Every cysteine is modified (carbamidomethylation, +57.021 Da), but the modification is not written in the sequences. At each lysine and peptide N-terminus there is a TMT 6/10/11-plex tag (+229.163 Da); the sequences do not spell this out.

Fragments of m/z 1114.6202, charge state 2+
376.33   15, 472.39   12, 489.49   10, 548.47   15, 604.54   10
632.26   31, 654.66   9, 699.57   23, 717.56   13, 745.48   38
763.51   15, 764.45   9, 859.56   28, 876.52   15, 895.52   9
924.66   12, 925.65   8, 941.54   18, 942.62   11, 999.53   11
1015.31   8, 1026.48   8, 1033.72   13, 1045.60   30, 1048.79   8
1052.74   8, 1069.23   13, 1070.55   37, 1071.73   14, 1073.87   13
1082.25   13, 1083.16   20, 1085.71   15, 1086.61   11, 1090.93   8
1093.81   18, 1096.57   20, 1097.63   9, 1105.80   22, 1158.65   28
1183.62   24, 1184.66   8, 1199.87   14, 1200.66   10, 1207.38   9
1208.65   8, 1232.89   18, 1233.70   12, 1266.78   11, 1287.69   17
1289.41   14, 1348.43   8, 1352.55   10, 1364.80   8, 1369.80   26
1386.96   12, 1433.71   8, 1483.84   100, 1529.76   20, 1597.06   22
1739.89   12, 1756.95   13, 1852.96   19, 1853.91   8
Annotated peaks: {"y1": 376.33, "y2": 489.49, "y4": 699.57, "y5": 859.56, "y7": 1045.60, "y8": 1158.65, "y9": 1287.69, "y11": 1483.84, "y12": 1597.06, "y13": 1756.95, "b2": 472.39, "b3": 632.26, "b4": 745.48, "b6": 941.54, "b7": 1070.55, "b8": 1183.62, "b11": 1529.76, "b13": 1739.89, "b14": 1852.96, "b10 or y10-NH3": 1369.80, "parent-H2O^2+": 1105.80, "b6 13C": 942.62, "b7 13C": 1071.73, "b8 13C": 1184.66, "b14 13C": 1853.91}
Sequences that fit: {"LECLPVELGECPLLK": "99%"}
PTMs: only the fixed ones
Theoretical neutral mass: 2227.2362 Da
Error: -4.6 ppm
Share of listed intensity explained: 56%
Source protein: Volume-regulated anion channel subunit LRRC8A (LRRC8A, Q8IWT6)
Taxon: Homo sapiens

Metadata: Organism: Homo sapiens. Protease used: trypsin. Instrument: Orbitrap Fusion Lumos, CID. Expect fragment mass errors of up to 0.5 m/z.